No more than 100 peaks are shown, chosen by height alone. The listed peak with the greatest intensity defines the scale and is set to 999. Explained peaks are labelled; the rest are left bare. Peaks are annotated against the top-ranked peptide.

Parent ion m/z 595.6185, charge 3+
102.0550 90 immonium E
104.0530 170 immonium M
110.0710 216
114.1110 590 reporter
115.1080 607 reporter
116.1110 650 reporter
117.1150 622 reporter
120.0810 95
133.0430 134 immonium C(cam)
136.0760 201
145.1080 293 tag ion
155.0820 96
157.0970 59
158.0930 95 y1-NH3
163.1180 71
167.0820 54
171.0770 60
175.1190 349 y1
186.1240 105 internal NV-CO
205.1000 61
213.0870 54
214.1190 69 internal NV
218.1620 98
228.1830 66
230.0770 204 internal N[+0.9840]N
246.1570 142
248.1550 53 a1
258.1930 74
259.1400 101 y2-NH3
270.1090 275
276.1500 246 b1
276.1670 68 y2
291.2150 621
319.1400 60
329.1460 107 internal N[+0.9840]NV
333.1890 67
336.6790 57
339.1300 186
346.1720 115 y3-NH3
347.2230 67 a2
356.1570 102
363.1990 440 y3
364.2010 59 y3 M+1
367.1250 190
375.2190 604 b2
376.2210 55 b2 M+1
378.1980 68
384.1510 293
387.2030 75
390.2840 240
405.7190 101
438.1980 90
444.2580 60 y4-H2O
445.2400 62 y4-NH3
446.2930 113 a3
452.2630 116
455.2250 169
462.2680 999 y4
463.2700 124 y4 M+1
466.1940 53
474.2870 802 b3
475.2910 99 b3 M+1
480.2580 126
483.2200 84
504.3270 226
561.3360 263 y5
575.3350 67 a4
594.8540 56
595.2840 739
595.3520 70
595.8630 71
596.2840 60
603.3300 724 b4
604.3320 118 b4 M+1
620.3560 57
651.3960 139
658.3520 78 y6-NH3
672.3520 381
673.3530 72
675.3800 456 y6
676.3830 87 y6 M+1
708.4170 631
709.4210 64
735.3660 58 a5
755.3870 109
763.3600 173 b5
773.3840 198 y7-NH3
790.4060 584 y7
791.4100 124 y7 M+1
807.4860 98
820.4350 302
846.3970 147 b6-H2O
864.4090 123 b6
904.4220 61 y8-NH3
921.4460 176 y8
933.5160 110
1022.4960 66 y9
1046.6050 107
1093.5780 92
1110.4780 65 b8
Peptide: [+144.1021]-MVVEC[+57.0215]TMN[+0.9840]NVVSTR
Estimated probability: 99%
Mods: an iTRAQ 4-plex tag on the N-terminus, carbamidomethylation on C5 and deamidation on N8 | Chemical formula: C69[13C]3H125N20[15N]O25S3 | Precursor error: -2.9 ppm | Explained intensity: 60% | Backbone bonds with an ion: 13 of 13 | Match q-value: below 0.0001 | Protein: Fatty acid-binding protein 9 (Fabp9, O08716) | Position in protein: 114-127 | Organism: Mus musculus | Order not fixed by the main ion series: none

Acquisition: The sample was sourced from Mus musculus. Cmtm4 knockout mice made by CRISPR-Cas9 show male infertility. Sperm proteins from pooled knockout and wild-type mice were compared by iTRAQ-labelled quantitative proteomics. Recorded for this sample: material: sperm; itraq mix: Cmtm4 knockout and wild type. Protease: trypsin. The mass spectrometer was Q Exactive.